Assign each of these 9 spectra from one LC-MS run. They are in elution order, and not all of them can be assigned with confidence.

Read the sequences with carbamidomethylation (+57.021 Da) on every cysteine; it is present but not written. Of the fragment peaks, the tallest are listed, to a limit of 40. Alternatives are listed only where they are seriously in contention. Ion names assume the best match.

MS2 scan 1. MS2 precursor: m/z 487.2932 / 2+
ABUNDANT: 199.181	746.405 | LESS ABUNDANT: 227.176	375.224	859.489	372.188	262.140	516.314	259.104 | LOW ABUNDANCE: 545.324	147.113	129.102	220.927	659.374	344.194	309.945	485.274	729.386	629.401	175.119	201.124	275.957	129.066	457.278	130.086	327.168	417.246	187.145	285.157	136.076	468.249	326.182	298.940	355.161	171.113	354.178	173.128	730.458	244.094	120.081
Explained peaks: 129.102 is y1-H2O, 130.086 is y1-NH3, 147.113 is y1, 171.113 is GI internal, 173.128 is IS-CO internal, 199.181 is a2, 201.124 is IS internal, 227.176 is b2, 259.104 is SNG internal, 262.140 is y2, 285.157 is NGI internal, 372.188 is ISNG internal, 375.224 is y3, 457.278 is a5, 468.249 is b5-NH3, 485.274 is b5, 545.324 is y5, 659.374 is y6, 746.405 is y7, 859.489 is y8
Candidate: IISNGIIDK via the M+1 peak (0.99)
Observed mass: 972.572 Da (M+1 peak); Residues whose order the peaks leave open: none

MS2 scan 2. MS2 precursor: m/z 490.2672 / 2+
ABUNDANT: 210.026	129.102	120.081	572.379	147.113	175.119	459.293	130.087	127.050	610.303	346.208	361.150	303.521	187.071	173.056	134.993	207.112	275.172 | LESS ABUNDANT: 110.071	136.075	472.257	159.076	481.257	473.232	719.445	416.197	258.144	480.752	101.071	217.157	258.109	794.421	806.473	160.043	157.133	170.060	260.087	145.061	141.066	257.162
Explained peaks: 101.071 is imm Q, 120.081 is imm F, 129.102 is y1-H2O, 130.087 is y1-NH3, 145.061 is a2, 147.113 is y1, 173.056 is b2, 257.162 is y2-H2O, 258.144 is y2-NH3, 260.087 is b3, 275.172 is y2, 346.208 is y3, 459.293 is y4, 481.257 is precursor-NH3(2+), 572.379 is y5, 719.445 is y6, 806.473 is y7
Candidate: GDSFLLAQK via the M+1 peak (0.99)
Observed mass: 978.520 Da (M+1 peak); Residues whose order the peaks leave open: G1-D2

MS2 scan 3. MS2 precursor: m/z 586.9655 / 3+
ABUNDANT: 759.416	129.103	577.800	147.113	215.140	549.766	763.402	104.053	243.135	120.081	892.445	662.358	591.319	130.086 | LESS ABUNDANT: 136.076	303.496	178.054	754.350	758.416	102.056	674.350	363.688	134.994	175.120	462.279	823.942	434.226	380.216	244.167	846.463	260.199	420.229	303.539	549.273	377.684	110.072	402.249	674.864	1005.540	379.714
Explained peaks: 102.056 is imm E, 104.053 is imm M, 110.072 is imm H, 129.103 is y1-H2O, 130.086 is y1-NH3, 147.113 is y1, 260.199 is y2, 377.684 is b6(2+), 434.226 is b7(2+), 674.350 is y6-H2O, 754.350 is b6, 763.402 is y7, 892.445 is y8, 1005.540 is y9
Candidate: MEKHEVLEAAE(+14.02)AM(+15.99)IK (0.35)
Observed mass: 1757.875 Da

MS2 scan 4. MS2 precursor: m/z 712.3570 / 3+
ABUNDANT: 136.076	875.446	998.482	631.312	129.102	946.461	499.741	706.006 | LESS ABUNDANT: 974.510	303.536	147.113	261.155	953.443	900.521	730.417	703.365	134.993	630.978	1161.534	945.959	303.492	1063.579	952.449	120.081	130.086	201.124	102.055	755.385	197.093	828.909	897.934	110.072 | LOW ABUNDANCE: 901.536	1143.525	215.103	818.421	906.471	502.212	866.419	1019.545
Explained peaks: 102.055 is imm E, 129.102 is y1-H2O, 130.086 is y1-NH3, 136.076 is imm Y, 147.113 is y1, 261.155 is y2, 499.741 is b10(2+), 755.385 is b7, 818.421 is y7, 866.419 is b9-NH3, 875.446 is y8, 974.510 is y9, 998.482 is b10, 1143.525 is b11-H2O, 1161.534 is b11
Candidate: (+42.01)-LKEAEAAGADYVGDTDLINK (0.25)
Observed mass: 2134.049 Da

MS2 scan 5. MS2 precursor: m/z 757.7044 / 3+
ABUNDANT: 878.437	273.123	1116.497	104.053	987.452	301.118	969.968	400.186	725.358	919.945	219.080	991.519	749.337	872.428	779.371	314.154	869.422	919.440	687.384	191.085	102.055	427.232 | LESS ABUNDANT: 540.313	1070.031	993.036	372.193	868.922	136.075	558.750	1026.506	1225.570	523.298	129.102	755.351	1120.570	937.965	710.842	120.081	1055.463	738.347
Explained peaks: 102.055 is imm E, 104.053 is imm M, 120.081 is imm F, 191.085 is a2, 219.080 is b2, 314.154 is b3-H2O, 738.347 is y6, 755.351 is y13(2+), 868.922 is y16(2+), 869.422 is y16(2+) M+1, 919.440 is y17(2+), 919.945 is y17(2+) M+1, 937.965 is y18-CH4SO(2+), 969.968 is y18(2+), 1026.506 is y19(2+), 1055.463 is y9, 1070.031 is y20(2+), 1225.570 is y11
Candidate: MSLTTGAVHFGLSTESDM(+15.99)ITR via the M+1 peak (0.90)
Observed mass: 2270.091 Da (M+1 peak); Residues whose order the peaks leave open: G6-V8, H9-F10, G11-L12, S13-E15, S16-R21

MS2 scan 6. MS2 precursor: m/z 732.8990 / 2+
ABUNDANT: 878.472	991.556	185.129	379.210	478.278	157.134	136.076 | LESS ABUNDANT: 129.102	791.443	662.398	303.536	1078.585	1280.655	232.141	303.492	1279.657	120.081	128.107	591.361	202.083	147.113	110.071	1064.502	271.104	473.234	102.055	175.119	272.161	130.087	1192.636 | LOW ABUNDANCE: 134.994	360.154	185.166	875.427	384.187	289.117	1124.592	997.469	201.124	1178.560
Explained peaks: 102.055 is imm E, 120.081 is imm F, 157.134 is a2, 175.119 is y1, 185.129 is b2, 201.124 is SL internal, 202.083 is SN internal, 232.141 is y2, 272.161 is b3, 360.154 is ASNS internal, 379.210 is y3, 473.234 is b5, 478.278 is y4, 591.361 is y5, 662.398 is y6, 791.443 is y7, 878.472 is y8, 991.556 is y9, 1078.585 is y10, 1192.636 is y11, 1279.657 is y12, 1280.655 is y12 M+1
Candidate: LASNSLSEAIVFGR via the M+1 peak (0.99)
Observed mass: 1463.783 Da (M+1 peak); Residues whose order the peaks leave open: L1-A2

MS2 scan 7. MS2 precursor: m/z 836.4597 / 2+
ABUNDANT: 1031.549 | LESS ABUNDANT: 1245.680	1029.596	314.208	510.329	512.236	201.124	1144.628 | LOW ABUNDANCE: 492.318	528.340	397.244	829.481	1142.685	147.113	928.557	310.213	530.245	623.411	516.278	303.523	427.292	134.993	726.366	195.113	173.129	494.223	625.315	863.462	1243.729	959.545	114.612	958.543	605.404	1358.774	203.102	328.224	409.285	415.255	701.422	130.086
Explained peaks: 130.086 is y1-NH3, 147.113 is y1, 195.113 is b2-H2O, 314.208 is ITV internal, 328.224 is y3-NH3, 415.255 is TITV internal, 512.236 is b5-H2O, 530.245 is b5, 625.315 is b6-H2O, 701.422 is y6, 726.366 is b7-H2O, 829.481 is y7, 928.557 is y8, 1029.596 is y9, 1142.685 is y10, 1243.729 is y11
Candidate: (+42.01)-LGSETITVQNLEVVK (0.85)
Observed mass: 1670.905 Da; Residues whose order the peaks leave open: L1-E4, N10-V14

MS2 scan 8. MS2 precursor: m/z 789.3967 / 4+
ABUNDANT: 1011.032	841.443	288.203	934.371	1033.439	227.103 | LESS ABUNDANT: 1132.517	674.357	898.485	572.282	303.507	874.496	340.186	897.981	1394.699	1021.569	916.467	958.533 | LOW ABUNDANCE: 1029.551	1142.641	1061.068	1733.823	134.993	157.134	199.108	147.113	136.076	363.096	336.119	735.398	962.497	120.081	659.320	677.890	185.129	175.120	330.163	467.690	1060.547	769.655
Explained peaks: 120.081 is imm F, 175.120 is y1, 199.108 is PE-CO internal, 227.103 is PE internal, 288.203 is y2, 330.163 is b6(2+), 340.186 is PEI internal, 363.096 is SCD internal, 467.690 is b8(2+), 572.282 is b5, 659.320 is b6, 674.357 is y17(3+), 677.890 is y11(2+), 735.398 is y12(2+), 841.443 is y14(2+), 897.981 is y15(2+), 898.485 is y15(2+) M+1, 934.371 is b8, 962.497 is y16(2+), 1011.032 is y17(2+), 1033.439 is b9, 1060.547 is y18(2+), 1132.517 is b10
Candidate: HTSFVSCDVVPEIPDDITIEIRPEDLR via the M+2 peak (0.90)
Observed mass: 3153.558 Da (M+2 peak); Residues whose order the peaks leave open: H1-V5, C7-D8, P14-D15, I17-D25

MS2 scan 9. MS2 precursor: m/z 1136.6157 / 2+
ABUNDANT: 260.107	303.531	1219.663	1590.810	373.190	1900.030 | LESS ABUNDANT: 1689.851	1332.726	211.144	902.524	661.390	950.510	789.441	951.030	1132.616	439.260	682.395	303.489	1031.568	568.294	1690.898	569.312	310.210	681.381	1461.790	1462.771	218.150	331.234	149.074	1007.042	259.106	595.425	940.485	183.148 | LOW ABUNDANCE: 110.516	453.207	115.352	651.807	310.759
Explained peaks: 183.148 is LP-CO internal, 211.144 is LP internal, 218.150 is y2, 260.107 is b2, 310.210 is PIV internal, 331.234 is y3, 373.190 is b3, 568.294 is PIVEE internal, 661.390 is y7, 681.381 is PIVEEL internal, 682.395 is b6, 789.441 is y8, 902.524 is y9, 940.485 is b8, 950.510 is y18(2+), 1007.042 is y19(2+), 1132.616 is y11, 1219.663 is y12, 1332.726 is y13, 1461.790 is y14, 1590.810 is y15, 1900.030 is y18
Candidate: MQLPIVEELSSE(+14.02)LQGTATIAK (0.80)
Observed mass: 2271.217 Da

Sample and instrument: Sample from Cohnella sp. Experimental condition: strain: 56 VKM B-36720; genome: JAZDQE000000000; material: culture supernatant (secretome); extract: in-gel tryptic digest. The sample was digested using trypsin. Fragmentation by HCD; spectra measured on Q Exactive HF.